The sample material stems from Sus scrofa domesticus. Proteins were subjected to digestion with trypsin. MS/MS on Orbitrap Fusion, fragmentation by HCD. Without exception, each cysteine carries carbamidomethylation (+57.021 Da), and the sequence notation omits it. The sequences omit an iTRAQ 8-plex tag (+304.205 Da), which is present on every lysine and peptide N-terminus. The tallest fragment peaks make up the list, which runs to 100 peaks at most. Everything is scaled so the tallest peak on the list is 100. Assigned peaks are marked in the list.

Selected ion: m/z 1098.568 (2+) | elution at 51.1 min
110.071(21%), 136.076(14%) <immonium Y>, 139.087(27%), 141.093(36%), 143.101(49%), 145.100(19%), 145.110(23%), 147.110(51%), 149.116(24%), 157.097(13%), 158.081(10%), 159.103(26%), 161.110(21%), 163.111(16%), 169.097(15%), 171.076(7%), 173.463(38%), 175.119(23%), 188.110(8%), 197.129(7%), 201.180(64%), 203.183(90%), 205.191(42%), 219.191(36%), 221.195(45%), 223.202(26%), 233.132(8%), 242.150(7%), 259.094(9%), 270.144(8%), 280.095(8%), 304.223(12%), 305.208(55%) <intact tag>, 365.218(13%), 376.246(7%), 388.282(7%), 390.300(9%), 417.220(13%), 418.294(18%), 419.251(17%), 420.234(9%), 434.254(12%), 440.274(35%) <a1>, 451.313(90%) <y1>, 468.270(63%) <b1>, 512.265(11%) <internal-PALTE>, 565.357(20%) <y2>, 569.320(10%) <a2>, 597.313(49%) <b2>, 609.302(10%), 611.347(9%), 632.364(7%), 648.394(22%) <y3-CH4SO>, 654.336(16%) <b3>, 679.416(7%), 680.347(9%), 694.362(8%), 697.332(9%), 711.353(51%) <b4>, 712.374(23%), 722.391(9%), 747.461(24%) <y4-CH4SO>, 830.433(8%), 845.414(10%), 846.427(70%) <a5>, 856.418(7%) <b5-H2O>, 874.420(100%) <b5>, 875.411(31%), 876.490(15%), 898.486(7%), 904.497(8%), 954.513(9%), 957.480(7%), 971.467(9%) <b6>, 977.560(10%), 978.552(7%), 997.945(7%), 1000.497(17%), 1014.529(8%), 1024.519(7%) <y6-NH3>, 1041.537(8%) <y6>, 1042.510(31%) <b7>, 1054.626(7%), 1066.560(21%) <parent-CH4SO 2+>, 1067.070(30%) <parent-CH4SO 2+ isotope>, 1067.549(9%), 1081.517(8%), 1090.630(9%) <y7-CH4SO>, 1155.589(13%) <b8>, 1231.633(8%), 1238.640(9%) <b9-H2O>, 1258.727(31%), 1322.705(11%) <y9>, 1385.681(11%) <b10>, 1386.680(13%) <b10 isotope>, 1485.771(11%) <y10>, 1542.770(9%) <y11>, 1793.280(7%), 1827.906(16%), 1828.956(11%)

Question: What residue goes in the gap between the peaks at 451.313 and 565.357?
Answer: Spacing 114.044 -> asparagine (N), residue mass 114.043.

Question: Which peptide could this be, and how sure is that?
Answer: YEGGYPALTEVM[Oxidation]NK (99%)